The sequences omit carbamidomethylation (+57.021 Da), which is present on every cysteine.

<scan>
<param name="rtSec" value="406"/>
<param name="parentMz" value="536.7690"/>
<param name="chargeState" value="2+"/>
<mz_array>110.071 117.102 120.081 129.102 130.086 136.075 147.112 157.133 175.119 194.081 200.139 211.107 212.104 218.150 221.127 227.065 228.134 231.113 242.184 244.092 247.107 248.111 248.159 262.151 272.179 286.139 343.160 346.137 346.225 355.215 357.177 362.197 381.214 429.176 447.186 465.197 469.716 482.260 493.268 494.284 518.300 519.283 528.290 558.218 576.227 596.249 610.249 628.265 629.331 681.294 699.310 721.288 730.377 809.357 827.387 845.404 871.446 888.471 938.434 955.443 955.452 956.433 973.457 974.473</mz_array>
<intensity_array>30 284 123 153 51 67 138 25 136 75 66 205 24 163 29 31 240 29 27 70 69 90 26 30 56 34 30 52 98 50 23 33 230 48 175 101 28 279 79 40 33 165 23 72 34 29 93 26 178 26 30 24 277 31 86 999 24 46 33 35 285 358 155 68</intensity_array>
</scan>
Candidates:
1. VQDTFTYAK (prob. 0.99)
Modified residues: none | Matched intensity: 64% | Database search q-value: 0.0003
Fragment assignments: y(1) 147.112; y(2) 218.150; y(3) 381.214; y(4) 482.260; y(5) 629.331; y(6) 730.377; y(7) 845.404; y(8) 973.457; b(2) 228.134; b(3) 343.160; y(1)-H2O 129.102; y(1)-NH3 130.086; y(6)-NH3(2+) 357.177; y(7)-H2O 827.387; y(8)-H2O 955.452; y(8)-NH3 956.433; b(2)-NH3 211.107; a(2) 200.139; internal-QD 244.092; internal-DTFT 465.197; imm(F) 120.081; imm(Y) 136.075

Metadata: Enzymatic digestion was performed using trypsin. Measured on Orbitrap Fusion Lumos.